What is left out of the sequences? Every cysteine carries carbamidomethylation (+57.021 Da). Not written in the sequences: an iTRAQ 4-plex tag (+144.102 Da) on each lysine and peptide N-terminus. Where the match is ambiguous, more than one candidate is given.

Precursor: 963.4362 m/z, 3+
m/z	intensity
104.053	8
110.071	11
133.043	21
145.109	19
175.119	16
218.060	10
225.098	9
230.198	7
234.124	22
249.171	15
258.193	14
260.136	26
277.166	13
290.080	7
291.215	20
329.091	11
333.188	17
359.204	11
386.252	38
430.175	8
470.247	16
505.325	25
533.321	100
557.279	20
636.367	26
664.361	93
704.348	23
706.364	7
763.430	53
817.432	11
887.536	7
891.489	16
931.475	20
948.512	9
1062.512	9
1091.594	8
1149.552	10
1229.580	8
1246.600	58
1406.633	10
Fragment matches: 104.053 = Imm-M; 110.071 = Imm-H; 133.043 = Imm-C(cam); 145.109 = tag ion; 175.119 = y1; 218.060 = int. GC; 225.098 = int. SH; 230.198 = a1; 258.193 = b1; 290.080 = int. CE; 333.188 = y3; 386.252 = b2; 430.175 = int. PSMN; 470.247 = y4; 505.325 = a3; 533.321 = b3; 557.279 = y5; 636.367 = a4; 664.361 = b4; 704.348 = y6; 763.430 = b5; 817.432 = y7; 891.489 = b6; 931.475 = y8; 948.512 = b7; 1062.512 = y9; 1149.552 = y10; 1229.580 = y11-NH3; 1246.600 = y11; 1406.633 = y12
Proposed peptide: LQFMVQGCENMCPSMNLFSHGTR (0.99)
Theoretical neutral mass: 2887.2818 Da
Error: +1.7 ppm
Bond coverage: 18 of 22
Protein match: Acrosomal protein SP-10 (Acrv1, P50289)
Residues: 224-246
Taxon: Mus musculus

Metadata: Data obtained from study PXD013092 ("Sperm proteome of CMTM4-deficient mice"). Derived from Mus musculus. Conditions of this sample: material: sperm; itraq mix: Cmtm4 knockout and wild type. Protease used: trypsin. Note that the instrument was Q Exactive.